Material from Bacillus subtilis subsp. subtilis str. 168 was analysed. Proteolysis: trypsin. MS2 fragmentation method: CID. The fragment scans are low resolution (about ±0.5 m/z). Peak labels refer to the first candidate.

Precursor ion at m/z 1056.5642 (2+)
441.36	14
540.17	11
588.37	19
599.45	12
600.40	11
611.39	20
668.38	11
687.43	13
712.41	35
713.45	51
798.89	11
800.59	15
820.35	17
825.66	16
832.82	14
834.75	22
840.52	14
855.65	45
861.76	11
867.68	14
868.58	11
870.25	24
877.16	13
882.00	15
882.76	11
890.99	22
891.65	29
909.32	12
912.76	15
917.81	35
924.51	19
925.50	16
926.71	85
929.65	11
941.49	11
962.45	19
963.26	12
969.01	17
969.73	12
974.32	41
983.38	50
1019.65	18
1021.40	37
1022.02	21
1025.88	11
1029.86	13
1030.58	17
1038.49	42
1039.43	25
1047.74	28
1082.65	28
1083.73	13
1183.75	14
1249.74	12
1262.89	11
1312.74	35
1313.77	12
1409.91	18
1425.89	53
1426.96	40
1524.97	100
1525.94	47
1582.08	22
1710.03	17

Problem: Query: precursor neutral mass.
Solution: 2111.114 Da, the result of (m/z minus 1.00728) times 2.

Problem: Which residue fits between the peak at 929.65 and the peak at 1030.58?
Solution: Peak-to-peak difference 100.93; matches threonine (T), residue mass 101.05.

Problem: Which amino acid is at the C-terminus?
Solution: Glutamate, symbol E.

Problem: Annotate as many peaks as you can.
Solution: 588.37: y7 | 687.43: y8 +V | 800.59: y9 +I | 929.65: y10 +E | 1030.58: y11 +T | 1021.40: y20(2+) | 611.39: b6 | 712.41: b7 +T | 840.52: b8 +Q | 969.73: b9 +E | 1082.65: b10 +I | 1183.75: b11 +T | 1312.74: b12 +E | 1425.89: b13 +I | 713.45: b13(2+) | 1524.97: b14 +V | 1582.08: b15 +G | 1710.03: b17 +GA | 855.65: b17(2+) | 926.71: b19(2+) +AA | 983.38: b20(2+) +L | 941.49: a9 | 1047.74: p-H2O(2+) | 1083.73: b10+i | 1313.77: b12+i | 1426.96: b13+i | 1525.94: b14+i

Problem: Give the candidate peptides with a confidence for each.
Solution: ARQAAITQEITEIVGGAAALE
Confidence: 99%